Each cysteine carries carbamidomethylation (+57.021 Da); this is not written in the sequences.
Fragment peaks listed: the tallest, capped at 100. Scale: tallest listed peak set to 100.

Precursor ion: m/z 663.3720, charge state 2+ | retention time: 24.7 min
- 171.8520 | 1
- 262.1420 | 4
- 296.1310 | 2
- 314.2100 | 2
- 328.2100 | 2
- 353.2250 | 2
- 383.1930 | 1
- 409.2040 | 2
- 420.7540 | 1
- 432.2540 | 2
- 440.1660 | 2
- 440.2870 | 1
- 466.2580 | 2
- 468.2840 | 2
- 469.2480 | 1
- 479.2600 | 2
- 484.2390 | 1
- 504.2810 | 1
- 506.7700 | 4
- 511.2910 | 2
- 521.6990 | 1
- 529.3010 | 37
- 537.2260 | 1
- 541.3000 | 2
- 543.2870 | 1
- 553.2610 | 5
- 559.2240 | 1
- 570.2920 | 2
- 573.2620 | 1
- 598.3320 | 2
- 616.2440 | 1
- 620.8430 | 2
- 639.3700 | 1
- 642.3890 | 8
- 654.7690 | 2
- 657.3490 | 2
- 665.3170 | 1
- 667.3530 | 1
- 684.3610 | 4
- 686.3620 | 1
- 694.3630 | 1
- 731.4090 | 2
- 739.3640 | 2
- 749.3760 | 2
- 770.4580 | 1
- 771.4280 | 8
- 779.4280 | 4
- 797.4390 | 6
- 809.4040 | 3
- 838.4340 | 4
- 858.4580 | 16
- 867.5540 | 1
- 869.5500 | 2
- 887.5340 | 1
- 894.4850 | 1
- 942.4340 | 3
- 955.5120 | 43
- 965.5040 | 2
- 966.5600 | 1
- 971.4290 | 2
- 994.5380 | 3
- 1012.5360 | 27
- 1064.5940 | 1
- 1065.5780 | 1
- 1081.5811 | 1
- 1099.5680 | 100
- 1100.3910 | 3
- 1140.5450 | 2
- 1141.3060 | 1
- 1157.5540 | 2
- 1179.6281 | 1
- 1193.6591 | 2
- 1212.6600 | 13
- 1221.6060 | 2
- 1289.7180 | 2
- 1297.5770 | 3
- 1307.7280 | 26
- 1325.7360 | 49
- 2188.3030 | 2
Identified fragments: y2 +DK 262.1420 | y5 +PAV 529.3010 | y6 +I 642.3890 | y7 +E 771.4280 | y8 +S 858.4580 | y9 +P 955.5120 | y10 +G 1012.5360 | y10++ 506.7700 | y11 +S 1099.5680 | y12 +L 1212.6600 | b3 +ILS 314.2100 | b5 +GP 468.2840 | b7 +SE 684.3610 | b8 +I 797.4390 | b9 +P 894.4850 | b11 +AV 1064.5940 | b12 +D 1179.6281 | y5-H2O 511.2910 | y9-H2O++ 469.2480 | y10-H2O 994.5380 | b4-H2O 353.2250 | b8-H2O 779.4280 | a5 440.2870 | p 1325.7360 | internal PAVD 383.1930
Likeliest peptide: ILSGPSEIPAVDK
Probability: 99%
Other candidates: none
Chemical formula: C59H100N14O20; Bond coverage: 11 of 12; Observed mass: 1324.729 Da

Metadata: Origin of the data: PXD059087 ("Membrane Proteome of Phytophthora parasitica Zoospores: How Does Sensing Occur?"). Sample organism: Phytophthora nicotianae. Conditions of this sample: material: zoospore flagella membrane fraction; time: zoospore stage; medium: V8 liquid medium, then 2% water agar for 7 days, zoospores released in water; extract: membrane-enriched (Mem-PER), SDS-PAGE gel band in-gel tryptic digest. Cleavage enzyme: trypsin. The spectra were recorded on timsTOF Pro.